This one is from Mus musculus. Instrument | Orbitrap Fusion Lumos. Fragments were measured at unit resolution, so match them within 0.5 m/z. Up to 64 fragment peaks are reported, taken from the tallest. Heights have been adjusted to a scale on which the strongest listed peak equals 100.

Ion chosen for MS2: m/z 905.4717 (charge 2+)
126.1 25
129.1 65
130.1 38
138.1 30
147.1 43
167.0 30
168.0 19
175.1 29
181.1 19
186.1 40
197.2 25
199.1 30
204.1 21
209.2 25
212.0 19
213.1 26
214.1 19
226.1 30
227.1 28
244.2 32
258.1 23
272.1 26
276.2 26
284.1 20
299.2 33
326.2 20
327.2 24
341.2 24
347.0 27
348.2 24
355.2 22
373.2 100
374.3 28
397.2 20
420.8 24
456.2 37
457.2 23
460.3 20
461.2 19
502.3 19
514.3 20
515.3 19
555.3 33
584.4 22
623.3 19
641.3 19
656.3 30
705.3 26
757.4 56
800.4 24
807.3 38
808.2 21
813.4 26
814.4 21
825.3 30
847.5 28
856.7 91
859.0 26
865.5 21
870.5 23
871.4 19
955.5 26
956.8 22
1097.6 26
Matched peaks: 147.1 [y(1) +K], 204.1 [y(2) +G], 258.1 [b(2) +KE], 355.2 [b(3) +P], 456.2 [b(4) +T], 555.3 [b(5) +V], 656.3 [b(6) +T], 757.4 [b(7) +T], 870.5 [b(8) +I], 1097.6 [b(10) +LN], 129.1 [y(1)-H2O], 186.1 [y(2)-H2O], 299.2 [y(3)-H2O], 514.3 [y(5)-H2O], 955.5 [y(9)-H3PO4], 327.2 [a(3)], 856.7 [precursor-H3PO4++]
Top hit: KEPTVTTILNT[+79.9663]QSIGK
Confidence: 0.65
Alternatives: KEPTVTTILNTQS[+79.9663]IGK, 0.35
The site of the modification is ambiguous.